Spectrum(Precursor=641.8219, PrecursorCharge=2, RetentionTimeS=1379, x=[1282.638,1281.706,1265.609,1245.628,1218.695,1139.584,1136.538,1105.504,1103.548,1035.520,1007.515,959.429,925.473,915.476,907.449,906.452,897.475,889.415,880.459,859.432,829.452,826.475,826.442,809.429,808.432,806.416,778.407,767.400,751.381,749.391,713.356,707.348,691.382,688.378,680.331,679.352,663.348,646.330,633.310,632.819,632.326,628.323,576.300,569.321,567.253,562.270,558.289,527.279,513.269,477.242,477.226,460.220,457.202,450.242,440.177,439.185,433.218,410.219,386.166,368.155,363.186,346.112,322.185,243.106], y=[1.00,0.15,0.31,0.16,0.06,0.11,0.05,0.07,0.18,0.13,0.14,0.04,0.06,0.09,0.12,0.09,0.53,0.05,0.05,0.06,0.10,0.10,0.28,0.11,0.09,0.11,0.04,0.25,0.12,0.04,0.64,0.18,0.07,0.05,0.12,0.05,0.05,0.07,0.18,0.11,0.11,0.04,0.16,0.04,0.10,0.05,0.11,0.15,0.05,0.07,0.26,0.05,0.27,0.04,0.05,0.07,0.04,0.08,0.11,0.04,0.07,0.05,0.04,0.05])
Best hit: [+42.0106]-TNQALHVNTDK, near certain
Elemental formula: C53H87N17O20 | Precursor error: -1.6 ppm | Share of listed intensity explained: 58% | Bond coverage: 9 of 10 | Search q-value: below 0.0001 | Protein: 3-hydroxyanthranilate 3,4-dioxygenase (haao, A0A8C1RKE8) | Protein positions: 2-12 | Order not fixed by the main ion series: T9-D10
Peak identities:
| m/z | ion |
|---|---|
| 243.106 | internal NQ |
| 322.185 | internal ALH |
| 363.186 | y3 |
| 368.155 | b3-H2O |
| 386.166 | b3 |
| 439.185 | b4-H2O |
| 440.177 | b4-NH3 |
| 450.242 | internal QALH |
| 457.202 | b4 |
| 477.226 | y4 |
| 513.269 | y9^2 |
| 558.289 | y5-H2O |
| 576.300 | y5 |
| 632.819 | precursor-H2O^2 |
| 633.310 | precursor-NH3^2 |
| 679.352 | a6 |
| 707.348 | b6 |
| 713.356 | y6 |
| 806.416 | b7 |
| 808.432 | y7-H2O |
| 826.442 | y7 |
| 880.459 | y8-NH3 |
| 897.475 | y8 |
| 1007.515 | y9-H2O |
| 1136.538 | b10 |
| 1139.584 | y10 |
| 1282.638 | precursor |

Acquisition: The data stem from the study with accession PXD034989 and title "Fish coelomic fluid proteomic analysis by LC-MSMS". Protease: trypsin. Data acquired on timsTOF Pro.